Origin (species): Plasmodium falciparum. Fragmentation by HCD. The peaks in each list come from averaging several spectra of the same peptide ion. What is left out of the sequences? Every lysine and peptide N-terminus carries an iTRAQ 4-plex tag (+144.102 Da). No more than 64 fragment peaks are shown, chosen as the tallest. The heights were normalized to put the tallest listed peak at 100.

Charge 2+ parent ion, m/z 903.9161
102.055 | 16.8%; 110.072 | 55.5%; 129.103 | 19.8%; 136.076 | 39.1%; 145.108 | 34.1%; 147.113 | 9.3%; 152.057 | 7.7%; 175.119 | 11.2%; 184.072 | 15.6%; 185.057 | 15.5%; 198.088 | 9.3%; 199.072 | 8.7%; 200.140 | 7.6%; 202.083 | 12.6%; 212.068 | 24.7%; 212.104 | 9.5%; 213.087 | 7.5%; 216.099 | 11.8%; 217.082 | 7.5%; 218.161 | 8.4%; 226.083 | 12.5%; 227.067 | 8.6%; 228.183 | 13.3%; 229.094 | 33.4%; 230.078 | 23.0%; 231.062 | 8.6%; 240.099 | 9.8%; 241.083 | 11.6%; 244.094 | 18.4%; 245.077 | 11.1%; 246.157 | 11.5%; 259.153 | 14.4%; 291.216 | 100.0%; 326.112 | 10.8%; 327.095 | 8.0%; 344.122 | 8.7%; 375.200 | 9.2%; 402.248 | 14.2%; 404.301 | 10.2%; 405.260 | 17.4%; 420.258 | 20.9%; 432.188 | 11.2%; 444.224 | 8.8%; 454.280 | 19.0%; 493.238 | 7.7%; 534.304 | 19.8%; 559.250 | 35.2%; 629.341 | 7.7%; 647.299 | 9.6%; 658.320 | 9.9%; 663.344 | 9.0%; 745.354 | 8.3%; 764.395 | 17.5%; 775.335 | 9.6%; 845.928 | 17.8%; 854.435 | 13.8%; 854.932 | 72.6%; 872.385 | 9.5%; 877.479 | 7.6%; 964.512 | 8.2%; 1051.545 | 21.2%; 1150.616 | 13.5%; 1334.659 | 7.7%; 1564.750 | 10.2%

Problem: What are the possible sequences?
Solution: TES[Phospho]DVSSLTENEK - 99%

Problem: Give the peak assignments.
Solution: y_1 = 291.22, parent-H3PO4(2+) = 854.93, b_4-H3PO4 = 559.25, tag ion = 145.11, y_8 = 1051.55, y_2 = 420.26, y_3 = 534.30, y_5 = 764.40, immonium E = 102.06, y_2-H2O = 402.25, y_9 = 1150.62, b_1 = 246.16, b_5-H3PO4 = 658.32, b_2 = 375.20, y_4 = 663.34, b_3-H3PO4 = 444.22, a_1 = 218.16, b_6-H3PO4 = 745.35, y_7 = 964.51, y_11-H3PO4 = 1334.66, y_6 = 877.48

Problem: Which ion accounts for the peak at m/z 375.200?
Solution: At m/z 375.200: b_2, corresponding to the first 2 residues (TE), charge 1+.